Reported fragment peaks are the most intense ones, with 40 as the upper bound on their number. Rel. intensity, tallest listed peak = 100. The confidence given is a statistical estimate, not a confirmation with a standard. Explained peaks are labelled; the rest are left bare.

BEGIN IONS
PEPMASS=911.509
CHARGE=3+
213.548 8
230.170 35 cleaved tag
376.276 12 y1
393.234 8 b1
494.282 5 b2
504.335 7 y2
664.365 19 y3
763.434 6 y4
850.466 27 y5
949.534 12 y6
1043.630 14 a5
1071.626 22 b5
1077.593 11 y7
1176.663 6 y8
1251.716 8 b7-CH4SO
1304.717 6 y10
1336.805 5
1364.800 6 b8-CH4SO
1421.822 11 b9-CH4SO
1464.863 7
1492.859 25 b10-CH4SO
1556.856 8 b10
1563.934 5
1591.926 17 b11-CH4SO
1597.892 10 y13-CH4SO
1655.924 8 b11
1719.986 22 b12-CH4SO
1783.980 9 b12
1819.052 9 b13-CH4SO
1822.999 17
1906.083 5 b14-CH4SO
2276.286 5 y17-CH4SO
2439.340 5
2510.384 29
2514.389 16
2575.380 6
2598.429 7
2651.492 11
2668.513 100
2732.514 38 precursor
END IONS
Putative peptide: (tmt)-YTYGK(tmt)PM(ox)LGAVQVSVC(cam)QK(tmt)
Match probability: 99%
Elemental formula: C114[13C]12H205N26[15N]3O33S2
Bonds covered: 12 of 17
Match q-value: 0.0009
From protein: Alpha-2-macroglobulin-like protein 1 (A2ML1, A8K2U0)
Protein positions: 244-261

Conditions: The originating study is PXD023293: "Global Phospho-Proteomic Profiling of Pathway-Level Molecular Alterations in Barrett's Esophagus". Organism: Homo sapiens. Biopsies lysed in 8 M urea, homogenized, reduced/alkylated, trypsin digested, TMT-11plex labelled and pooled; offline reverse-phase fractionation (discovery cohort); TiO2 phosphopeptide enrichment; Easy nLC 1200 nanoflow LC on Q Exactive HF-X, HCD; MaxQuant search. The sample: material: esophageal biopsy; multiplexed: Barrett's esophagus, paired adjacent normal and non-Barrett's control biopsies. Protein digestion was performed with trypsin. Spectra were acquired on Q Exactive HF-X. Charge deconvolution was applied to those fragments whose charge was readable.